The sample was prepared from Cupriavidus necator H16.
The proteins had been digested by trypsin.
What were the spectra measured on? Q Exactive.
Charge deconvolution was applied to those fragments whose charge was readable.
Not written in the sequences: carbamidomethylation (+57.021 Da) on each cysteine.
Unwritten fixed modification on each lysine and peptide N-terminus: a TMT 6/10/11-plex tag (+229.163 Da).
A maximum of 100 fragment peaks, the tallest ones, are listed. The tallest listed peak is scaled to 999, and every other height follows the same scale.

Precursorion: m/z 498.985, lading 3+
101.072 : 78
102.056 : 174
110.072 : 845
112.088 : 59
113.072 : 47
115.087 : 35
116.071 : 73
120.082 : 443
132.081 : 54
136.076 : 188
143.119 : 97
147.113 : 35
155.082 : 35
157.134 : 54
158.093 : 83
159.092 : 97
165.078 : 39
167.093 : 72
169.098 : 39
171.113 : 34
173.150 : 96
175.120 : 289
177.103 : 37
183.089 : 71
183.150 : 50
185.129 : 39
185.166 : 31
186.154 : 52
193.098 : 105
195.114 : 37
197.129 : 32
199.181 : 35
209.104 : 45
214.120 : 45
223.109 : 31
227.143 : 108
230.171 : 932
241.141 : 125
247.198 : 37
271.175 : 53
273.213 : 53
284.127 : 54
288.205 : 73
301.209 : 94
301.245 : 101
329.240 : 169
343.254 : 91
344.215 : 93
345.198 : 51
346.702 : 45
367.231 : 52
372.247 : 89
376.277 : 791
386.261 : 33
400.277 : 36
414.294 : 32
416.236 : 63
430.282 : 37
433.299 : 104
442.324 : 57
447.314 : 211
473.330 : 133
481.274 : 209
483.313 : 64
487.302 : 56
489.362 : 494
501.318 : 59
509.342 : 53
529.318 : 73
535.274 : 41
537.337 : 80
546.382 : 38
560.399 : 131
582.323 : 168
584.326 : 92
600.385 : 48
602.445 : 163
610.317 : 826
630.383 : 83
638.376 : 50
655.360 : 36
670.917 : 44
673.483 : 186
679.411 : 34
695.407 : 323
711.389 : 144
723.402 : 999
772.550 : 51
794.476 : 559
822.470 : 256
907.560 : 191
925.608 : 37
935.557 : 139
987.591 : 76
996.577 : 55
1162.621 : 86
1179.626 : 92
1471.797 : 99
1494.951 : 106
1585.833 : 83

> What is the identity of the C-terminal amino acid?
The residue is lysine (K).

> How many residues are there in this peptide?
Its length is 9 residues.

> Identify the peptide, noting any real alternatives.
NHEIVAILK (almost certain)

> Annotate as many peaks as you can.
102.06 [imm(E)] | 110.07 [imm(H)] | 230.17 [intact tag] | 241.14 [b2^2] | 344.22 [b1] | 376.28 [y1] | 481.27 [b2] | 489.36 [y2] | 582.32 [a3] | 602.45 [y3] | 610.32 [b3] | 673.48 [y4] | 695.41 [a4] | 723.40 [b4] | 772.55 [y5] | 794.48 [a5] | 822.47 [b5] | 1494.95 [parent]

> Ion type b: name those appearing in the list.
b1, b2, b3, b4 and b5.

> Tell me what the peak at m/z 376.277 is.
That's y1 at m/z 376.277, in other words the last residue (K), charge 1+.

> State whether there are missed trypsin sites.
Zero.

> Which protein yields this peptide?
Probable extra-cytoplasmic solute receptor (H16_A2772, Q0K820), residues 277 to 285.